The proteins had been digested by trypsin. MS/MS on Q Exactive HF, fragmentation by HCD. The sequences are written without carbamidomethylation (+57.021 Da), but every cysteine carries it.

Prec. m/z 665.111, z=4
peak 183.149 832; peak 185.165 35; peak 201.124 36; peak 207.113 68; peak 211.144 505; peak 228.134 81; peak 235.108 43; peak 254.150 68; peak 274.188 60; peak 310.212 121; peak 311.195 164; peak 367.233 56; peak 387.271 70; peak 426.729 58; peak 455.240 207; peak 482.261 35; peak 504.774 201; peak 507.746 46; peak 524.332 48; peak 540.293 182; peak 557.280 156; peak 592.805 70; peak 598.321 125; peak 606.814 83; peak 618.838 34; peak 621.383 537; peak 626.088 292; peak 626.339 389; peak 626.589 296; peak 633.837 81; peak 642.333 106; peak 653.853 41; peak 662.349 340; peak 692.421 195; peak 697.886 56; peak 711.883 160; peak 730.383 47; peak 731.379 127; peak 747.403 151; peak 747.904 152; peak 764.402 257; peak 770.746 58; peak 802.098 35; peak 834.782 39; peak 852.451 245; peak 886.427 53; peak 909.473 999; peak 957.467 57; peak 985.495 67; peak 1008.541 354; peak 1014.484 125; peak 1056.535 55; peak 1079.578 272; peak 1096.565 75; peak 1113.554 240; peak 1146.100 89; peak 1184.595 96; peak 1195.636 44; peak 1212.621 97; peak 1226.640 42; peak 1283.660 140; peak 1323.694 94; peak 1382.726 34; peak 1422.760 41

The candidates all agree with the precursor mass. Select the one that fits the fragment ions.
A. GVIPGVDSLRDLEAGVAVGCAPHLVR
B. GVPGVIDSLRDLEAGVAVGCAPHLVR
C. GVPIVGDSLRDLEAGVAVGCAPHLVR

Selected: C, GVPIVGDSLRDLEAGVAVGCAPHLVR. Looking at matched b and y ions, we get 20 for A, 19 for B and 24 for C.

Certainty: 0.99
Fragment matches:
274.188  y2
387.271  y3
524.332  y4
621.383  y5
311.195  y5^2
692.421  y6
852.451  y7
426.729  y7^2
909.473  y8
455.240  y8^2
1008.541  y9
504.774  y9^2
1079.578  y10
540.293  y10^2
653.853  y13^2
1096.565  y21^2
731.379  y21^3
1146.100  y22^2
764.402  y22^3
802.098  y23^3
626.088  y24^4
254.150  b3
367.233  b4
1422.760  b14
711.883  b14^2
183.149  int. PI-28
201.124  int. SL
211.144  int. PI
228.134  int. AGV
310.212  int. VPI
482.261  int. PIVGD
626.339  y24^4+i
626.589  y24^4+2i